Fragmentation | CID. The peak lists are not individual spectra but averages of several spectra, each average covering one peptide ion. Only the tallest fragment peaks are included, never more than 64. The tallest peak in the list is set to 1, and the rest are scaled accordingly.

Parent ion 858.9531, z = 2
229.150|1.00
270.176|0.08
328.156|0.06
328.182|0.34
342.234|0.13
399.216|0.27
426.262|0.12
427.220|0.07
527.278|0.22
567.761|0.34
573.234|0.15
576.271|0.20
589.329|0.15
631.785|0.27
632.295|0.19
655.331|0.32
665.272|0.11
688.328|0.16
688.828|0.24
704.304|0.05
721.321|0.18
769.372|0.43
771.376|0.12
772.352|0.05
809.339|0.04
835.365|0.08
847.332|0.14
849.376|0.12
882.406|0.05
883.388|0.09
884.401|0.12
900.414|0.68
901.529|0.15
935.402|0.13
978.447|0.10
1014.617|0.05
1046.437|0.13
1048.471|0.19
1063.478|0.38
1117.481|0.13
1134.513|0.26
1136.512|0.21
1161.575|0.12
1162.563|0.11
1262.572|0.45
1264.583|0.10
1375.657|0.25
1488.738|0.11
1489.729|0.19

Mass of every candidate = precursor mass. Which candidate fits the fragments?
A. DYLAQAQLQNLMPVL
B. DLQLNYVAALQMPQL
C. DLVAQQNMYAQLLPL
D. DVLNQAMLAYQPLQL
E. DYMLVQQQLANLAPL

C. The b and y ion matches total 0 for A, 1 for B, 13 for C, 2 for D and 2 for E.

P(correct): 0.99
Assignments: {"y2": 229.15, "internal AQQ": 328.16, "b3": 328.18, "y3": 342.23, "b4": 399.22, "internal AQLL": 426.26, "internal VAQQ": 427.22, "b5": 527.28, "b6": 655.33, "b7": 769.37, "b8-H2O": 882.41, "b8-NH3": 883.39, "b8": 900.41, "b9-NH3": 1046.44, "b9": 1063.48, "b10-NH3": 1117.48, "b10": 1134.51, "b11": 1262.57, "b12": 1375.66, "b13": 1488.74, "b13 M+1": 1489.73}